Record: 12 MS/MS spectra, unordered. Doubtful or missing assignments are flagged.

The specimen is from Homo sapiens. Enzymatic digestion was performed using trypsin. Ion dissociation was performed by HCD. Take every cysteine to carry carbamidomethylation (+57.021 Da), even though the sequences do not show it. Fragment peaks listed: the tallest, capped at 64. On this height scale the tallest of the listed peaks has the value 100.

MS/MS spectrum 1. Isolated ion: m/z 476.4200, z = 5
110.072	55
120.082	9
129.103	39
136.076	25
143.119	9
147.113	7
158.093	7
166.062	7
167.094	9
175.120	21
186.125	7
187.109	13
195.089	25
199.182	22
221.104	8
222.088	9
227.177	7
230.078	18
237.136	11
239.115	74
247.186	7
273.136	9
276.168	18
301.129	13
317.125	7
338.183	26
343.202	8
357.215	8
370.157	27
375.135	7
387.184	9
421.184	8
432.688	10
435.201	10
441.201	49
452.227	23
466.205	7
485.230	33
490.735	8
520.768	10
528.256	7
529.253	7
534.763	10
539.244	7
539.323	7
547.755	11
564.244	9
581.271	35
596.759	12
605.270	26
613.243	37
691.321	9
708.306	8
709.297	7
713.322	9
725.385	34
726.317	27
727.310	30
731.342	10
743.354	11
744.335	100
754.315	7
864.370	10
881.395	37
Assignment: THMQDLKDVTN[Deamidated]NVHYENYR
Reliability: more likely than not, 75%
Other contenders: THMQDLKDVTNN[Deamidated]VHYENYR [less likely, 10%]
Positional isomers that this scan does not fully resolve.
Species: Homo sapiens
Peak annotations for the leading candidate:
110.072 → immonium H
136.076 → immonium Y
158.093 → y1-NH3
175.120 → y1
221.104 → b2-H2O
230.078 → internal-N[Deamidated]N
237.136 → internal-VH
239.115 → b2
273.136 → internal-HY-CO
301.129 → internal-HY
338.183 → y2
343.202 → internal-KDV
357.215 → internal-DLK
370.157 → b3
375.135 → internal-MQD
432.688 → y6-NH3²⁺
435.201 → y3-NH3
441.201 → y6²⁺
452.227 → y3
466.205 → internal-N[Deamidated]NVH
485.230 → b8²⁺
490.735 → y7²⁺
534.763 → b9²⁺
539.244 → y8-NH3²⁺
547.755 → y8²⁺
564.244 → y4-NH3
581.271 → y4
596.759 → y9-NH3²⁺
605.270 → y9²⁺
613.243 → b5
709.297 → b6-NH3
727.310 → y5-NH3
744.335 → y5
864.370 → y6-NH3
881.395 → y6

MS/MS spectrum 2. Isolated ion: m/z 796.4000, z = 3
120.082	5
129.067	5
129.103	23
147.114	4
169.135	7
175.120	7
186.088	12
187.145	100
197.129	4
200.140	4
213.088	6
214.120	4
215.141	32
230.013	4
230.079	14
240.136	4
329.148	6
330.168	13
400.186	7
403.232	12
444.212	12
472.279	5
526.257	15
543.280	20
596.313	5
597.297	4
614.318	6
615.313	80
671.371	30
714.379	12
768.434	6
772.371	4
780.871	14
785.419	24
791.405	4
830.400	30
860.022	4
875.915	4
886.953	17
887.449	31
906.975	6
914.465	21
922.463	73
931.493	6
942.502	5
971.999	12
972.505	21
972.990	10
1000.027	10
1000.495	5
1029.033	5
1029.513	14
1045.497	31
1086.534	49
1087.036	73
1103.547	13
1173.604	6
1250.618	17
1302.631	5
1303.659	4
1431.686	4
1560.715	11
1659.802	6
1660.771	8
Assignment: TLDNVAIVEEEKMEAVPDVER via the M+1 peak
Reliability: highly likely, 90%
Cleavages seen: 17 of 20
Species: Homo sapiens
Peak annotations:
175.120 → y1
187.145 → a2
197.129 → b2-H2O
213.088 → internal-PD
214.120 → internal-NV
215.141 → b2
230.079 → internal-DN
329.148 → internal-DNV
330.168 → b3
400.186 → internal-DNVA
403.232 → y3
444.212 → b4
526.257 → b5-NH3
543.280 → b5
596.313 → b6-H2O
597.297 → b6-NH3
614.318 → b6
615.313 → y5
714.379 → y6
780.871 → y13²⁺
785.419 → y7
830.400 → y14²⁺
886.953 → y15²⁺
887.449 → y15²⁺ 13C
914.465 → y8
922.463 → y16²⁺
971.999 → y17²⁺
972.505 → y17²⁺ 13C
1029.033 → y18²⁺
1045.497 → y9
1086.534 → y19²⁺
1087.036 → y19²⁺ 13C
1173.604 → y10
1302.631 → y11
1431.686 → y12
1560.715 → y13
1659.802 → y14

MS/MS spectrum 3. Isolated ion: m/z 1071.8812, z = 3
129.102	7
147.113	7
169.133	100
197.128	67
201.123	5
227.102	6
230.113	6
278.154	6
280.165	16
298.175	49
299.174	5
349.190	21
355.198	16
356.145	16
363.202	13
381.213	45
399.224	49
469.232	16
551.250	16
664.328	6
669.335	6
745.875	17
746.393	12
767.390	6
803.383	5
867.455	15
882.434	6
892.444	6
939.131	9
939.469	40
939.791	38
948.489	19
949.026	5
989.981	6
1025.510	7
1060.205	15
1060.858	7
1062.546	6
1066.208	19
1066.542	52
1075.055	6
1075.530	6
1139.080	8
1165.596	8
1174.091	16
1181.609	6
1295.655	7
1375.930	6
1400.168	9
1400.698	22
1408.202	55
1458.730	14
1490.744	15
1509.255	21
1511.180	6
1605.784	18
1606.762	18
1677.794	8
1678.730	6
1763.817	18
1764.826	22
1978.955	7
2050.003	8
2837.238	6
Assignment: PVTTPEEIAQVATISAN[Deamidated]GDKEIGNIISDAMK
Reliability: almost certain, 98%
Precursor error: +3.0 ppm
Cleavages seen: 15 of 30
Species: Homo sapiens
Peak annotations:
129.102 → y1-H2O
147.113 → y1
169.133 → a2
197.128 → b2
201.123 → internal-VT
227.102 → internal-PE
278.154 → y2
280.165 → b3-H2O
298.175 → b3
349.190 → y3
356.145 → internal-PEE
381.213 → b4-H2O
399.224 → b4
469.232 → internal-PEEI
551.250 → y5
664.328 → y6
745.875 → y14²⁺
803.383 → y15²⁺
867.455 → b8
882.434 → y17²⁺
948.489 → y9
1066.208 → precursor-NH3³⁺
1066.542 → b10
1165.596 → b11
1174.091 → y23²⁺
1408.202 → y27²⁺
1458.730 → y28²⁺
1490.744 → y14
1509.255 → y29²⁺
1605.784 → y15
1763.817 → y17
1764.826 → y17 13C

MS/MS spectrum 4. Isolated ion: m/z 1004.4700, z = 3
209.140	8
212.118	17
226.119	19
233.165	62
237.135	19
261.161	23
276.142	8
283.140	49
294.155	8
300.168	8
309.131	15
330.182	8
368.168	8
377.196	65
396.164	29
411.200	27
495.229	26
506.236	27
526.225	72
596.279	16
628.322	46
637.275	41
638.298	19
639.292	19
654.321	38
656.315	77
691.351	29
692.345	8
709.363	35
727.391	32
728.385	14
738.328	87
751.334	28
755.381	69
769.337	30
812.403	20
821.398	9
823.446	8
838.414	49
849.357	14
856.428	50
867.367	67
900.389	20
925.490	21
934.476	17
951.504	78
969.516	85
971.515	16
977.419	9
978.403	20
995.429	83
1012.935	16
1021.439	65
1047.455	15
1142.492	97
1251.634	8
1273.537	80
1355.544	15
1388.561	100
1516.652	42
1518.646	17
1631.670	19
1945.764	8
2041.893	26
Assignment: FLSNGHVTIPGQQDKDMFQETMEAMR via the M+1 peak
Reliability: highly likely, 90%
Cleavages seen: 17 of 25
Species: Homo sapiens
Peak annotations:
209.140 → internal-HV-CO
233.165 → a2
237.135 → internal-HV
261.161 → b2
283.140 → internal-PGQ
294.155 → internal-GHV
309.131 → internal-NGH
330.182 → b3-H2O
377.196 → y3
396.164 → internal-SNGH
411.200 → internal-PGQQ
506.236 → y4
526.225 → internal-PGQQD
628.322 → a6
637.275 → y5
638.298 → b6-H2O
639.292 → b6-NH3
654.321 → internal-PGQQDK
656.315 → b6
727.391 → a7
738.328 → y6
755.381 → b7
838.414 → b8-H2O
849.357 → y7-H2O
856.428 → b8
867.367 → y7
951.504 → b9-H2O
969.516 → b9
977.419 → y8-H2O
978.403 → y8-NH3
995.429 → y8
1012.935 → y17-NH3²⁺
1021.439 → y17²⁺
1142.492 → y9
1251.634 → b12
1273.537 → y10
1388.561 → y11
1516.652 → y12
1631.670 → y13
2041.893 → y17

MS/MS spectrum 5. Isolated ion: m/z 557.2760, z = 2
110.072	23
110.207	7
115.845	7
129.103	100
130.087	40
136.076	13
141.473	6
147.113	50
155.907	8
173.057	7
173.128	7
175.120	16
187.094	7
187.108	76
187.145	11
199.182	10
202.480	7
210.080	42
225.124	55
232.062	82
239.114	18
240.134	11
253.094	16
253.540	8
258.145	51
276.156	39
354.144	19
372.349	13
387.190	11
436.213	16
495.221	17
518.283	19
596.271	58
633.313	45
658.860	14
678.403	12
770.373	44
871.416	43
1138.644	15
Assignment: [Acetyl]-SITHDIEEK
Reliability: almost certain, 99%
Precursor error: +2.2 ppm
Cleavages seen: 6 of 8
Species: Homo sapiens
Peak annotations:
110.072 → immonium H
129.103 → y1-H2O
130.087 → y1-NH3
147.113 → y1
225.124 → b2-H2O
239.114 → internal-TH
253.094 → internal-HD
258.145 → y2-H2O
276.156 → y2
354.144 → internal-THD
387.190 → y3-H2O
436.213 → y7²⁺
495.221 → internal-HDIE
518.283 → y4
596.271 → b5
633.313 → y5
770.373 → y6
871.416 → y7

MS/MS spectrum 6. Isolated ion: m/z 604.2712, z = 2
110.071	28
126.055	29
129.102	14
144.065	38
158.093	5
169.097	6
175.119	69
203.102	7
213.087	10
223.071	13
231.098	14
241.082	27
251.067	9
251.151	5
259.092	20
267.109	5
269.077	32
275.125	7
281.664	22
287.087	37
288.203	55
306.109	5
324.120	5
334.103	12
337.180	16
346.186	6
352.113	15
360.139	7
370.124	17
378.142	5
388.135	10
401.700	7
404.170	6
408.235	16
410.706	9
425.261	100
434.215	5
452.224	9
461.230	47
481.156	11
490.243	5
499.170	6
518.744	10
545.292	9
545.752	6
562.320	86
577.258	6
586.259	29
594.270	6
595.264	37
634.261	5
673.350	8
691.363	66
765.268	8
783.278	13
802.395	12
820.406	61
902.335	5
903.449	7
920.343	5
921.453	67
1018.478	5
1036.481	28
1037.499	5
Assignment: [Acetyl]-EDTEEHHLR
Reliability: almost certain, 99%
Precursor error: +1.1 ppm
Cleavages seen: 8 of 8
Peak annotations:
110.071 → immonium H
144.065 → a1
158.093 → y1-NH3
175.119 → y1
203.102 → internal-TE-CO
213.087 → internal-TE-H2O
231.098 → internal-TE
251.151 → internal-HL
259.092 → a2
267.109 → internal-EH
269.077 → b2-H2O
275.125 → internal-HH
281.664 → y4²⁺
287.087 → b2
288.203 → y2
337.180 → y5-H2O²⁺
346.186 → y5²⁺
360.139 → a3
370.124 → b3-H2O
388.135 → b3
401.700 → y6-H2O²⁺
404.170 → internal-EHH
408.235 → y3-NH3
410.706 → y6²⁺
425.261 → y3
452.224 → y7-H2O²⁺
461.230 → y7²⁺
499.170 → b4-H2O
518.744 → y8²⁺
545.292 → y4-NH3
562.320 → y4
595.264 → precursor-H2O²⁺
673.350 → y5-H2O
691.363 → y5
765.268 → b6-H2O
783.278 → b6
802.395 → y6-H2O
820.406 → y6
902.335 → b7-H2O
903.449 → y7-H2O
920.343 → b7
921.453 → y7
1018.478 → y8-H2O
1036.481 → y8

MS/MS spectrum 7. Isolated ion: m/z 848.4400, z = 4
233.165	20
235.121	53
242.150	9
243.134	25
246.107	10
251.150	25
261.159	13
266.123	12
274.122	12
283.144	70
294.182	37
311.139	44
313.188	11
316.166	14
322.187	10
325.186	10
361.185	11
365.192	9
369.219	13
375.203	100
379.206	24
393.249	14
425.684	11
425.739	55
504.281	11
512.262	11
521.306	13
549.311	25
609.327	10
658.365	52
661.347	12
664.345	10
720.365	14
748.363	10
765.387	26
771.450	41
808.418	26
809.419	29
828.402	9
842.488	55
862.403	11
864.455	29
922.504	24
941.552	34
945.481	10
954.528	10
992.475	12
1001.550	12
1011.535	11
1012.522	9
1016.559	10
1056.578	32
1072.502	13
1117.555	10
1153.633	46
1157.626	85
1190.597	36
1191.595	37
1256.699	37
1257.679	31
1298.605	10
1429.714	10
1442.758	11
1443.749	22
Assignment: NLFYLPHGLSIDKDGNYWVTDVALHQVFK via the M+1 peak
Reliability: highly likely, 85%
Other contenders: something unlisted [less likely, 15%]
Cleavages seen: 12 of 28
Species: Homo sapiens
Peak annotations:
261.159 → y4²⁺
294.182 → y2
322.187 → internal-ALH
365.192 → internal-HQV
375.203 → b3
379.206 → internal-LHQ
393.249 → y3
504.281 → y4-NH3
512.262 → internal-HQVF
521.306 → y4
658.365 → y5
771.450 → y6
842.488 → y7
941.552 → y8
1056.578 → y9
1157.626 → y10
1256.699 → y11
1442.758 → y12
1443.749 → y12 13C

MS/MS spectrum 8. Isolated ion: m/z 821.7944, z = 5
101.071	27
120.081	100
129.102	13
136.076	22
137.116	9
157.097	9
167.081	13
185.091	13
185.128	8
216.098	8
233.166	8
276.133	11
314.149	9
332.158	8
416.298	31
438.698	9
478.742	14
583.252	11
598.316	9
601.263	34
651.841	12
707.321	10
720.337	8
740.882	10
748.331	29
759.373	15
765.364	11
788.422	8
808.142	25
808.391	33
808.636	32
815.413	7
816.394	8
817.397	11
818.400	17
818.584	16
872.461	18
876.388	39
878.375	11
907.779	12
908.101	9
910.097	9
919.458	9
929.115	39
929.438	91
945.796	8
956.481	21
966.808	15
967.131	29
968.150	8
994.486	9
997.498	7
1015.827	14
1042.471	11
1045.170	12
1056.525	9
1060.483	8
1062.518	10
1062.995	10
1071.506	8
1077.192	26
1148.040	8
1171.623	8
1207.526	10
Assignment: CPETLFQPSFIGM[Oxidation]ESAGIHETTYNSIMKCDIDIRK
Reliability: more likely than not, 70%
Other contenders: CPETLFQPSFIGMESAGIHETTYNSIM[Oxidation]KCDIDIRK [less likely, 15%]
Positional isomers that this scan does not fully resolve.
Peak annotations for the leading candidate:
101.071 → immonium Q
120.081 → immonium F
129.102 → y1-H2O
136.076 → immonium Y
157.097 → internal-PS-CO
167.081 → internal-PS-H2O
185.091 → internal-PS
216.098 → internal-SAG
276.133 → internal-FQ
314.149 → internal-PSF-H2O
332.158 → internal-PSF
416.298 → y3
583.252 → b5-H2O
601.263 → b5
720.337 → a6
748.331 → b6
818.400 → precursor-NH3⁵⁺
876.388 → b7
910.097 → y23³⁺
919.458 → y7
929.115 → y24³⁺
966.808 → y25³⁺
1015.827 → y26³⁺
1042.471 → b9-H2O
1060.483 → b9
1062.518 → y17²⁺
1077.192 → y28³⁺
1207.526 → b10

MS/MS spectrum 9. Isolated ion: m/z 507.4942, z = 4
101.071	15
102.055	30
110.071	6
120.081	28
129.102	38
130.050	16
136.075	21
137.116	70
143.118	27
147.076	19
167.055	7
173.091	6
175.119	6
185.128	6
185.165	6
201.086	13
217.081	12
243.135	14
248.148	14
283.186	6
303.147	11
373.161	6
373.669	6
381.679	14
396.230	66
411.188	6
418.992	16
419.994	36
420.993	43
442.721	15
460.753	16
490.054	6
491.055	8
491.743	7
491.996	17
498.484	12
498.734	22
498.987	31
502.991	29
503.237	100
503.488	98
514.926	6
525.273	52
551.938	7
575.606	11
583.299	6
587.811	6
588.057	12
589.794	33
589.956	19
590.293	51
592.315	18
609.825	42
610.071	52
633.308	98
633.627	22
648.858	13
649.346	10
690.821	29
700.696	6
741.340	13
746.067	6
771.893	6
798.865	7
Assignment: [Carbamyl]-KMKDTDSEEEIREAFR
Reliability: highly likely, 90%
Precursor error: +2.5 ppm
Cleavages seen: 10 of 15
Peak annotations:
102.055 → immonium E
120.081 → immonium F
175.119 → y1
303.147 → b2
373.161 → b6-NH3²⁺
381.679 → b6²⁺
396.230 → y6²⁺
460.753 → y7²⁺
502.991 → precursor-H2O⁴⁺
503.237 → precursor-NH3⁴⁺
503.488 → precursor-NH3⁴⁺ 13C
525.273 → y8²⁺
575.606 → y14³⁺
589.794 → y9²⁺
633.308 → y10²⁺
690.821 → y11²⁺
741.340 → y12²⁺
798.865 → y13²⁺

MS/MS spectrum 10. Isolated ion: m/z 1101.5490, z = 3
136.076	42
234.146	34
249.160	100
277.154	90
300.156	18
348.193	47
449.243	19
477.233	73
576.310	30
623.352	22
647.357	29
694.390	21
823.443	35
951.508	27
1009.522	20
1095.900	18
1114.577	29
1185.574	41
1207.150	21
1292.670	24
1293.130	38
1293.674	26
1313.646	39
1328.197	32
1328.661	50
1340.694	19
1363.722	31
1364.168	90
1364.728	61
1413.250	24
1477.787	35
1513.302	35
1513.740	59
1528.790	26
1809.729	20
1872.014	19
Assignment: YLAEVAAGDDKKGIVDQ[Deamidated]SQQAYQEAFEISK
Reliability: about even, 50%
Other contenders: YLAEVAAGDDKKGIVDQSQ[Deamidated]QAYQEAFEISK [less likely, 35%]; something unlisted [less likely, 15%]
Positional isomers that this scan does not fully resolve.
Species: Homo sapiens
Peak annotations for the leading candidate:
136.076 → immonium Y
234.146 → y2
249.160 → a2
277.154 → b2
300.156 → internal-AEV
348.193 → b3
449.243 → a4
477.233 → b4
576.310 → b5
623.352 → y5
694.390 → y6
823.443 → b16²⁺
1185.574 → y10
1293.130 → y23²⁺
1313.646 → y11
1328.661 → y24²⁺
1364.168 → y25²⁺
1513.740 → y28²⁺

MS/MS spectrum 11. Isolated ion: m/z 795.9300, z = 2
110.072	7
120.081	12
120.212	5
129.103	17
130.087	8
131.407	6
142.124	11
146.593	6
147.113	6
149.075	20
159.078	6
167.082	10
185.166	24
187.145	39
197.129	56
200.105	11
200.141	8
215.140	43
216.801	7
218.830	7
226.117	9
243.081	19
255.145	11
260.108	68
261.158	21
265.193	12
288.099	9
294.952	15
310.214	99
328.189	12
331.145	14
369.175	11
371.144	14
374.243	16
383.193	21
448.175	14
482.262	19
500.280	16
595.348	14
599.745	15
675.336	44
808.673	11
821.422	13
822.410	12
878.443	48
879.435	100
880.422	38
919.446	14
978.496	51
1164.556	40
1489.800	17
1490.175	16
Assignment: LTIVDAVGFGDQ[Deamidated]INK
Reliability: highly likely, 90%
Precursor error: +9.6 ppm
Cleavages seen: 9 of 14
Species: Homo sapiens
Peak annotations:
120.081 → immonium F
129.103 → y1-H2O
130.087 → y1-NH3
147.113 → y1
187.145 → a2
197.129 → b2-H2O
215.140 → b2
261.158 → y2
310.214 → b3-H2O
328.189 → internal-IVD
374.243 → y3
595.348 → b6-H2O
675.336 → y6
822.410 → y7
879.435 → y8
978.496 → y9
1164.556 → y11

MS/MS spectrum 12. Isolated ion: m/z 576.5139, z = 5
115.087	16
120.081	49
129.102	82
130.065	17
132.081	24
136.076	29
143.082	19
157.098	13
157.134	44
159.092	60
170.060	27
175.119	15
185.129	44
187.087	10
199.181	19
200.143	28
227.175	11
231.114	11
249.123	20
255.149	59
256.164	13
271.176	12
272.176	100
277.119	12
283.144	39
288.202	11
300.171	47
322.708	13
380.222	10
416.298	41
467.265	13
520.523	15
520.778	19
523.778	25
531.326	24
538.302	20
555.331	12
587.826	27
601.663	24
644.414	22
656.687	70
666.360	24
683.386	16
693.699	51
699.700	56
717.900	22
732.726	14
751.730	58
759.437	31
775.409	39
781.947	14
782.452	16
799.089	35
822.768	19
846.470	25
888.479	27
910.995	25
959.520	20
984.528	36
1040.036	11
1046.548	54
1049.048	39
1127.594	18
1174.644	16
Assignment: WLLAAAGVEFEEKFIKSAEDLDKLR
Reliability: almost certain, 99%
Precursor error: +1.9 ppm
Cleavages seen: 22 of 24
Peak annotations:
115.087 → internal-AA-CO
120.081 → immonium F
129.102 → internal-GV-CO
143.082 → internal-AA
157.098 → internal-GV
157.134 → internal-LA-CO
159.092 → immonium W
175.119 → y1
185.129 → internal-LA
199.181 → internal-LL-CO
227.175 → internal-LL
249.123 → internal-EF-CO
256.164 → internal-LAA
271.176 → y2-NH3
272.176 → a2
277.119 → internal-EF
288.202 → y2
300.171 → b2
322.708 → y5²⁺
380.222 → y6²⁺
416.298 → y3
523.778 → y9²⁺
531.326 → y4
555.331 → b5
587.826 → y10²⁺
644.414 → y5
656.687 → y16³⁺
683.386 → b7
699.700 → y17³⁺
717.900 → y12²⁺
732.726 → y18³⁺
751.730 → y19³⁺
759.437 → y6
775.409 → y20³⁺
781.947 → y13²⁺
782.452 → b8
799.089 → y21³⁺
822.768 → y22³⁺
846.470 → y14²⁺
888.479 → y7
910.995 → y15²⁺
959.520 → y8
984.528 → y16²⁺
1040.036 → y17-H2O²⁺
1046.548 → y9
1049.048 → y17²⁺
1174.644 → y10